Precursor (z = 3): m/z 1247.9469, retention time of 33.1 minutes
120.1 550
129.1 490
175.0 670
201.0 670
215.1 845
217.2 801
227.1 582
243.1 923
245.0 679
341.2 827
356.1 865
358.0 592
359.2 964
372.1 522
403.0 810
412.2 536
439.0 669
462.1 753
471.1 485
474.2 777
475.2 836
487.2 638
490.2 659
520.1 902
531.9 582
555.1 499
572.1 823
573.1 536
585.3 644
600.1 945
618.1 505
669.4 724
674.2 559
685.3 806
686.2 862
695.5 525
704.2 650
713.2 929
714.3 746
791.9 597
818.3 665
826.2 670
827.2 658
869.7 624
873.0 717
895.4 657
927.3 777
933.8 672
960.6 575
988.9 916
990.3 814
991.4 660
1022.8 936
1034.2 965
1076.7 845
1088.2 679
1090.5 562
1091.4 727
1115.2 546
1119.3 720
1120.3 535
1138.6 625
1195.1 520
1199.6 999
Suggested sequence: ELLDELIAEAEKPDQEKDIVQSEENATTEALDR
Confidence: confident
Precursor error: +1.9 ppm; Backbone bonds with an ion: 10 of 32; Protein: Centrosome-associated zinc finger protein Cp190 (Cp190, Q24478); Position in protein: 954-986; Observed mass: 3740.819 Da
Peak identities: y1 = 175.0, b3 = 356.1, y3 = 403.0, b4 = 471.1, y4 = 474.2, y6 = 704.2, b6 = 713.2, y9 = 990.3, b19^2+ = 1090.5, y10 = 1119.3, y10 isotope = 1120.3

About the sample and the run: Organisms in this study: Drosophila melanogaster and Homo sapiens. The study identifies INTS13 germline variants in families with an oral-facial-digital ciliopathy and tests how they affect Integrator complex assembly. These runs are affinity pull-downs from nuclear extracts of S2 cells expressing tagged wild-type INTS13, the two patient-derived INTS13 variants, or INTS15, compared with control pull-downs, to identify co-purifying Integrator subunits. Experimental condition: strain: S2. The peptides result from digestion with trypsin. Instrument for these spectra: Orbitrap Fusion. MS2 resolution: low (0.5 m/z tolerance).